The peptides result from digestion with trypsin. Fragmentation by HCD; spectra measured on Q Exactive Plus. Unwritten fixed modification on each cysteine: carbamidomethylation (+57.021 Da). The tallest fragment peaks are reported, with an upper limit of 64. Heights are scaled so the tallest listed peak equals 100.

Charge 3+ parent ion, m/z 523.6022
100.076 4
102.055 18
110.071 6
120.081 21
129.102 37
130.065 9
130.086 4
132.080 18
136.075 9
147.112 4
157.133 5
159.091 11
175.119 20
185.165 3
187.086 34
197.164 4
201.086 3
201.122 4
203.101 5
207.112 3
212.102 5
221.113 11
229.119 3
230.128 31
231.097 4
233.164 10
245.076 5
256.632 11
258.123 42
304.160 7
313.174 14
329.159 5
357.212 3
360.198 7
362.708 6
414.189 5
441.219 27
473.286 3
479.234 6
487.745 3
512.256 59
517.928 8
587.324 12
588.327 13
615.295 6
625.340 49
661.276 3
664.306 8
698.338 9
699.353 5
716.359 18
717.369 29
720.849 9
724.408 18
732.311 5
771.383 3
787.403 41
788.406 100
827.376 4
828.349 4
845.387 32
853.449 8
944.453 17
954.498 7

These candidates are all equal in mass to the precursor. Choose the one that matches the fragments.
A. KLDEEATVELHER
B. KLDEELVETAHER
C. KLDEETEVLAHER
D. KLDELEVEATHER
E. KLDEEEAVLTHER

Choice C, KLDEETEVLAHER.

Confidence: 0.99
Peak labels: 102.055 is imm. E; 110.071 is imm. H; 175.119 is y1; 201.122 is int. LD-28; 203.101 is int. ET-28; 221.113 is y3^2; 229.119 is int. LD; 231.097 is int. ET; 245.076 is int. DE; 256.632 is y4^2; 304.160 is y2; 313.174 is y5^2; 357.212 is b3; 362.708 is y6^2; 414.189 is b7-18^2; 441.219 is y3; 512.256 is y4; 517.928 is precursor-17^3; 615.295 is b5; 625.340 is y5; 664.306 is y11^2; 698.338 is b6-18; 720.849 is y12^2; 724.408 is y6; 827.376 is b7-18; 845.387 is b7; 853.449 is y7; 944.453 is b8; 954.498 is y8